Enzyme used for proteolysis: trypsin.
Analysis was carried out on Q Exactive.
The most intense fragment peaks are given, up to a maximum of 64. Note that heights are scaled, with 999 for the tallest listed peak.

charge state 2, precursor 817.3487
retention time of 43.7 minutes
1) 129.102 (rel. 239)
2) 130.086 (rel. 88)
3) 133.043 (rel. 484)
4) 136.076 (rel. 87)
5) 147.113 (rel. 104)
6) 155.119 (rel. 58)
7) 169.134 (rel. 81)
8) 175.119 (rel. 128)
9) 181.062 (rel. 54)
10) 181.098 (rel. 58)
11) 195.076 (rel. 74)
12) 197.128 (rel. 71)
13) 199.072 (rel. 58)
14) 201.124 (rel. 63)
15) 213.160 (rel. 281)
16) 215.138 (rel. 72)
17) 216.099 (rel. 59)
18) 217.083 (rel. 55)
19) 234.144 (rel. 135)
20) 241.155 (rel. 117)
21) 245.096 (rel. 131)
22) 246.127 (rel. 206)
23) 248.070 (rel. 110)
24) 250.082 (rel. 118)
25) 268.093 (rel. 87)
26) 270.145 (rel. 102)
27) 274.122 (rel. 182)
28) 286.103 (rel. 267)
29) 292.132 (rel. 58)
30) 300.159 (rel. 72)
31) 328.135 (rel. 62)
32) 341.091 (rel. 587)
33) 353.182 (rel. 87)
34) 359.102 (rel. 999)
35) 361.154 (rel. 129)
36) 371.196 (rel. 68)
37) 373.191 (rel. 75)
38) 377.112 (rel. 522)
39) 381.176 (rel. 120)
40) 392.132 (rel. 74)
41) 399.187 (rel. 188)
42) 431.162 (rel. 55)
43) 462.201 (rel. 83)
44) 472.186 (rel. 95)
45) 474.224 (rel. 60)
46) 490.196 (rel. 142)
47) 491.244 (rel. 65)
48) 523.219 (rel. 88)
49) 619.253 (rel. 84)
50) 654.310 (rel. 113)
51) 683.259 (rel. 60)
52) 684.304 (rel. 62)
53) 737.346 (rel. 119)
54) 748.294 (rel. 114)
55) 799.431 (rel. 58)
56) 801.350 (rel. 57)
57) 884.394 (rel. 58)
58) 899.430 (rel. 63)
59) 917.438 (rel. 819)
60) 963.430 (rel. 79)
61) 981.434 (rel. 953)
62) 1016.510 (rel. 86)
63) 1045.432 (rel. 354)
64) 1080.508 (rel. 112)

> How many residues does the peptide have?
Length: 13 residues.

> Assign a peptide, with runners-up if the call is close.
ESC(+57.02)LVPM(+15.99)M(+15.99)YQESK
Est. probability: 99%

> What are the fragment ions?
y1-18 (129.102), y1-17 (130.086), imm C(cam) (133.043), imm Y (136.076), y1 (147.113), b2-18 (199.072), b2 (217.083), y2 (234.144), b3-18 (359.102), int SC(+57.02)L (361.154), int C(+57.02)LV (373.191), b3 (377.112), int PM(+15.99)M(+15.99) (392.132), a4 (462.201), b4-18 (472.186), y4-17 (474.224), b4 (490.196), y4 (491.244), y8^2+ (523.219), y5 (654.310), y6-64 (737.346), y6 (801.350), y8-64 (981.434), y8 (1045.432), y9-64 (1080.508)

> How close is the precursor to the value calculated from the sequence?
That is an error of -0.3 ppm, since the calculated m/z is 817.3490.